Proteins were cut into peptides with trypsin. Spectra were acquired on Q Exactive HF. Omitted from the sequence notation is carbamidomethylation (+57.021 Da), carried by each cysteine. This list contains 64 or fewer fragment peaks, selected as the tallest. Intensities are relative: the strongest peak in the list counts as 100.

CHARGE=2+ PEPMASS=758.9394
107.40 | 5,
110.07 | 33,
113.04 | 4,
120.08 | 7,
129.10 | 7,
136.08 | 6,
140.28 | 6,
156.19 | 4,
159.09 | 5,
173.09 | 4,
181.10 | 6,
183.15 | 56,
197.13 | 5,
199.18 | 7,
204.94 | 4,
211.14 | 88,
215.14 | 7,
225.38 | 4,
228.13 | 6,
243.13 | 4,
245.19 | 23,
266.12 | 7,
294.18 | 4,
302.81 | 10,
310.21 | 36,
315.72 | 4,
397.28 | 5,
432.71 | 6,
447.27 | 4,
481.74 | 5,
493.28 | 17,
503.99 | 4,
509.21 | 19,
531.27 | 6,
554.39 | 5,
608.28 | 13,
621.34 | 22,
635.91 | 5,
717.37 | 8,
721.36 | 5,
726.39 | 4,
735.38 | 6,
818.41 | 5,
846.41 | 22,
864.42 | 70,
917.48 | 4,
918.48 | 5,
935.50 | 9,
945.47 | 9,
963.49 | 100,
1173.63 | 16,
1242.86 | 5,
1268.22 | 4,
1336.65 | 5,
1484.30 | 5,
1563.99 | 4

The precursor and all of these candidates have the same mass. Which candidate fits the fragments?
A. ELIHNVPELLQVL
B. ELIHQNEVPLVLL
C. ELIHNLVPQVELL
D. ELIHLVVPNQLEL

B, namely ELIHQNEVPLVLL.

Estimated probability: 0.99
Annotation:
| m/z | ion |
|---|---|
| 245.19 | y2 |
| 554.39 | y5 |
| 243.13 | b2 |
| 493.28 | b4 |
| 621.34 | b5 |
| 735.38 | b6 |
| 864.42 | b7 |
| 432.71 | b7^2+ |
| 963.49 | b8 |
| 1173.63 | b10 |
| 717.37 | b6-H2O |
| 846.41 | b7-H2O |
| 945.47 | b8-H2O |
| 215.14 | a2 |
| 935.50 | a8 |
| 183.15 | internal-PL-CO |
| 197.13 | internal-VP |
| 211.14 | internal-PL |
| 266.12 | internal-HQ |
| 310.21 | internal-VPL |
| 509.21 | internal-HQNE |
| 110.07 | imm. H |